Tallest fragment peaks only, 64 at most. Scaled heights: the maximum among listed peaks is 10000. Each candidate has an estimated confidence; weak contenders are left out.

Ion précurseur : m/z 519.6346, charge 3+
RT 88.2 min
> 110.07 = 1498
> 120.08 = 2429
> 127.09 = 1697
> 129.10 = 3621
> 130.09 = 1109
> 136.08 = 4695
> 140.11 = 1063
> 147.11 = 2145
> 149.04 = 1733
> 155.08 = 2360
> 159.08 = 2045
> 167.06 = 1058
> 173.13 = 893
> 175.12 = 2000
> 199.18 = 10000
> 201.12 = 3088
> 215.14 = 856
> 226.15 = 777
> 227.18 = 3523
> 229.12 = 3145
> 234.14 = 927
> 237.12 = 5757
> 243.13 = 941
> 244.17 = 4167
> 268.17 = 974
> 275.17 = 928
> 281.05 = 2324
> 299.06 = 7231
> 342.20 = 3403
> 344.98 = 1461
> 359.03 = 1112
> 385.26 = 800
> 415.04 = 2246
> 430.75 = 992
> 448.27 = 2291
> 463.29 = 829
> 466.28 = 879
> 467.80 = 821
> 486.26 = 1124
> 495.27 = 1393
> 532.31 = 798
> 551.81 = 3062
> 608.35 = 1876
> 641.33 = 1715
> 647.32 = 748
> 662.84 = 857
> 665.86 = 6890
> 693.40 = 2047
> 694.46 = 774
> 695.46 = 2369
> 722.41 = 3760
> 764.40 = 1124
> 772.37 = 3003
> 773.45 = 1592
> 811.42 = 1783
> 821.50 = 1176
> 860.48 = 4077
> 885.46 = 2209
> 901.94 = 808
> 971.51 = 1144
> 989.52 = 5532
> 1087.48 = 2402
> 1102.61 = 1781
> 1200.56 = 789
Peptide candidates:
1) ILDLIESGK[+56.0262]KEGAK	0.80
2) ILDLIESGKK[+56.0262]EGAK	0.05
Measured neutral mass: 1555.882 Da
Identified fragments for the leading candidate:
- 199.18: a2+
- 665.86: y12++
- 989.52: y9+
- 860.48: y8+
- 722.41: y13++
- 129.10: y1-H2O+
- 227.18: b2+
- 342.20: b3+
- 229.12: int(LD)
- 201.12: y2-NH3+
- 551.81: y10++
- 147.11: y1+
- 608.35: y11++
- 1102.61: y10+
- 773.45: y7+
- 495.27: y9++
- 971.51: y9-H2O+
- 486.26: y9-H2O++
- 130.09: y1-NH3+
- 430.75: y8++
- 243.13: int(IE)
- 275.17: y3+
- 215.14: int(IE-CO)
- 532.31: y5+

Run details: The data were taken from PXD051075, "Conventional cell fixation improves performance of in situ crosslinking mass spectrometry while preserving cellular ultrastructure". Organisms in this study: Escherichia coli and Homo sapiens. Sample conditions: strain: A549; material: cells; treatment: no fixation; dose: 1 mM labeling reagent; time: 30 min labeling; medium: Ham's F-12K with 10% FBS. Protease used: trypsin. Note that the data were acquired on Orbitrap Eclipse with HCD fragmentation.